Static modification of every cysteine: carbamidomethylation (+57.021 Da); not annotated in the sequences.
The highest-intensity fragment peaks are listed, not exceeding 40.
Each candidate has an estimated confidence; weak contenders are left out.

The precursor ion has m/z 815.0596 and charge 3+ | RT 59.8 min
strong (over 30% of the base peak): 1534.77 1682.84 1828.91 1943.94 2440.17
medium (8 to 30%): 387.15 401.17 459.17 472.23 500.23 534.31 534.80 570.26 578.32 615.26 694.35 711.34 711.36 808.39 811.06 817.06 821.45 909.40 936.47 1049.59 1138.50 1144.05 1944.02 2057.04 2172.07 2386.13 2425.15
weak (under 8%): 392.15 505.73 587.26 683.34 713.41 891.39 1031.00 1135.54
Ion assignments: [(821.45, "y7"), (936.47, "y8 +D"), (711.34, "y13^2"), (1534.77, "y14 +I"), (1828.91, "y16 +FF"), (1943.94, "y17 +D"), (2057.04, "y18 +L"), (2172.07, "y19 +D"), (1144.05, "y20^2 +D"), (2386.13, "y21 +V"), (387.15, "b4"), (500.23, "b5 +L"), (615.26, "b6 +D"), (909.40, "b8 +FF"), (1135.54, "y20-17^2"), (891.39, "b8-18"), (459.17, "internal DDLD")]
Proposed peptide: GVDDLDFFIGDEAIDKPNYATK [fairly high, 90%]
Theoretical neutral mass: 2442.1591 Da
Error: -0.9 ppm
Backbone bonds with an ion: 10 of 21
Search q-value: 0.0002

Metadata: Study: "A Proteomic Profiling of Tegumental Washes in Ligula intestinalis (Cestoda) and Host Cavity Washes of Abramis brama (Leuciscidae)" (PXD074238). Sample details: extract: PBS wash with protease inhibitors. Peptides were produced with trypsin as the protease. The data come from timsTOF Pro.